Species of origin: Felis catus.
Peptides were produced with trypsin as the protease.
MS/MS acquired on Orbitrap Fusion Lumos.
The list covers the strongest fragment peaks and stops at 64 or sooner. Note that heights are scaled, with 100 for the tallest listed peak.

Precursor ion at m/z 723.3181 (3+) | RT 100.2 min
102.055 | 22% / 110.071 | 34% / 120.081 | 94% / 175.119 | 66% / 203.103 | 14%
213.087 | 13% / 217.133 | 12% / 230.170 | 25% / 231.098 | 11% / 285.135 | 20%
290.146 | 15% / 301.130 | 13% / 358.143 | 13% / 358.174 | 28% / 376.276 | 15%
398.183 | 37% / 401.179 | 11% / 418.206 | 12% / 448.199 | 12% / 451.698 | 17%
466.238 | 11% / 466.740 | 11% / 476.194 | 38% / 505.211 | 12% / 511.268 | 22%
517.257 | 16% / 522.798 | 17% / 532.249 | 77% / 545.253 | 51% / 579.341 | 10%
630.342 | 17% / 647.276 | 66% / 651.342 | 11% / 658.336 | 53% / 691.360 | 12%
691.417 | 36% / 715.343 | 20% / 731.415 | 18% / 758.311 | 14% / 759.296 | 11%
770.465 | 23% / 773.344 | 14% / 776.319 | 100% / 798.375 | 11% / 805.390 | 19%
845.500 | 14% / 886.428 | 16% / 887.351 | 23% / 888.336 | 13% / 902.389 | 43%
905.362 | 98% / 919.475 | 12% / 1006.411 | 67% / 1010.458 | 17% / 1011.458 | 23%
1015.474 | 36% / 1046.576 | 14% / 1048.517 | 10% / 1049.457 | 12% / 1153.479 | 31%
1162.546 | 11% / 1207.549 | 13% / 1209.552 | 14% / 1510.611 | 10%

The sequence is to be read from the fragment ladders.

With a charge of 3+, the precursor at m/z 723.3181 amounts to 2166.932 Da as a neutral molecule.

y-ion ladder, read starting at the C-terminus, from H2O plus a proton (19.018):
y1 175.119: +156.101 = R
y2 290.146: +115.027 = D
y3 418.206: +128.060 = Q
y4 532.249: +114.043 = N
y5 647.276: +115.027 = D
y6 776.319: +129.043 = E
y7 905.362: +129.043 = E
y8 1006.411: +101.049 = T
y9 1153.479: +147.068 = F
y? 1510.611: +357.132 = a gap that this step does not resolve
Spacing between the final y ion and MH+: 657.33 = a gap that this step does not resolve

With a proton (1.007) as the starting point, the b ladder from the N-terminus reads:
b? 511.268: +510.261 = a gap that this step does not resolve
b? 658.336: +147.068 = F
b? 886.428: +228.092 = maybe D + L/I, or E + V, or M + P, or N + N; order not shown
b? 1015.474: +129.046 = E
b? 1162.546: +147.072 = F

From these steps alone: (510.261 Da)F(228.092 Da)EFTEEDNQDR.

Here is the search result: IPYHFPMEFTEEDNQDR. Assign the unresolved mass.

510.261 Da is IPYH, whose residues add up to 510.259.
228.092 Da is PM, whose residues add up to 228.093.
Total: 2166.932 Da calculated, 2166.932 Da from the precursor.

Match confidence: firm
Fragment matches:
* 175.119 = y1
* 290.146 = y2
* 418.206 = y3
* 532.249 = y4
* 647.276 = y5
* 776.319 = y6
* 905.362 = y7
* 1006.411 = y8
* 1153.479 = y9
* 1510.611 = y12
* 511.268 = b4
* 658.336 = b5
* 886.428 = b7
* 1015.474 = b8
* 1162.546 = b9
* 401.179 = y3-17
* 758.311 = y6-18
* 759.296 = y6-17
* 887.351 = y7-18
* 888.336 = y7-17
* 630.342 = a5
* 203.103 = internal TE-28
* 213.087 = internal TE-18
* 231.098 = internal TE
* 285.135 = internal HF
* 301.130 = internal YH
* 358.143 = internal PME
* 398.183 = internal PYH
* 448.199 = internal YHF
* 505.211 = internal FPME
* 545.253 = internal PYHF
* 773.344 = internal PYHFPM
* 102.055 = immonium E
* 110.071 = immonium H
* 120.081 = immonium F